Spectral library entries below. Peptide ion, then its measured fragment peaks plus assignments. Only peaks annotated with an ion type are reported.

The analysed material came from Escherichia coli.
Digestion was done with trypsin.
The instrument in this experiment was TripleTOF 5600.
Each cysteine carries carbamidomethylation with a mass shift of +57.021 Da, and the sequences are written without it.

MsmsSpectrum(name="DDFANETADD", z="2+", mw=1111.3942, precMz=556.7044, peakList=[
    (88.042, 0.203, "a1"),
    (231.065, 0.190, "b2"),
    (249.072, 1.000, "y2"),
    (288.124, 0.428, "TAD internal"),
    (320.107, 0.238, "y3"),
    (378.137, 0.333, "b3"),
    (421.163, 0.619, "y4"),
    (449.172, 0.238, "b4"),
    (546.186, 0.095, "b5-NH3"),
    (550.206, 0.143, "y5"),
    (664.244, 0.333, "y6"),
    (674.260, 0.143, "b6-H2O"),
    (675.220, 0.191, "b6-NH3"),
    (692.254, 0.537, "b6"),
    (846.327, 0.381, "b8-H2O"),
    (847.307, 0.238, "b8-NH3"),
    (864.351, 0.381, "b8"),
    (979.394, 0.190, "b9")
])
ID confidence: 99%